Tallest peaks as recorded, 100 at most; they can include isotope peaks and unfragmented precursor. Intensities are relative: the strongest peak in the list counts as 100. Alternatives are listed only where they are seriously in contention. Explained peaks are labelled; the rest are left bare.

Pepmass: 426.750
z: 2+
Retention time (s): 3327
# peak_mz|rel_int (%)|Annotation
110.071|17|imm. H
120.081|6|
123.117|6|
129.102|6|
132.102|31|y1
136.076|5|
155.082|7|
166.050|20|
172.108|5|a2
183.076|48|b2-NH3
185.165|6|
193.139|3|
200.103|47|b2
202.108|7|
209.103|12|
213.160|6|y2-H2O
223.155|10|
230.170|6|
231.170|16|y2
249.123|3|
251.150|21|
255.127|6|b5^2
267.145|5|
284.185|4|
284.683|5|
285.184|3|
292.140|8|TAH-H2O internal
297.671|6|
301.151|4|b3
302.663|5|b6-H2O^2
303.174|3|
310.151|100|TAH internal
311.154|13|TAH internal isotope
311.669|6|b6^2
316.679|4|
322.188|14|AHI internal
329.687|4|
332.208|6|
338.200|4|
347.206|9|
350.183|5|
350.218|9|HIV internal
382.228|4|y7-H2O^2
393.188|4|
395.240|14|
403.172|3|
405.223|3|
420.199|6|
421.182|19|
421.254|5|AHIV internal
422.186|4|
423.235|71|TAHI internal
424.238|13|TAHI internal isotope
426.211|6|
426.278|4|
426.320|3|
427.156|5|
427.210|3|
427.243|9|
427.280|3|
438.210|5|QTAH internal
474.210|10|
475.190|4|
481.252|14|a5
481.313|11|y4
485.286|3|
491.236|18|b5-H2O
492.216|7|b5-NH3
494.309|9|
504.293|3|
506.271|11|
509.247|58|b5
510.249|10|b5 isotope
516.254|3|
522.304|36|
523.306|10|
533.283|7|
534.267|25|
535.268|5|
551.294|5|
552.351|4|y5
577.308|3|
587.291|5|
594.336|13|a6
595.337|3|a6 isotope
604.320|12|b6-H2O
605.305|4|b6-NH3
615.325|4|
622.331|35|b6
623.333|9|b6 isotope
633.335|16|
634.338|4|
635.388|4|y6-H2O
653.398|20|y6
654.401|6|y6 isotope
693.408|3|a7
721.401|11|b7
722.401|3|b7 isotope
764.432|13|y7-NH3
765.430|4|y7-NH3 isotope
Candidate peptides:
1) AQTAHIVL | 0.99
Mods: none
Formula: C38H65N11O11
Calculated monoisotopic mass: 851.4865 Da
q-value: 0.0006
Observed mass: 851.485 Da

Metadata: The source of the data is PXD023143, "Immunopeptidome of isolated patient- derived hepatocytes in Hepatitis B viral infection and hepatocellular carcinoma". This sample is of Homo sapiens origin. The peptides were analyzed without enzymatic digestion. The mass spectrometer used was Orbitrap Fusion Lumos, with HCD as the fragmentation method.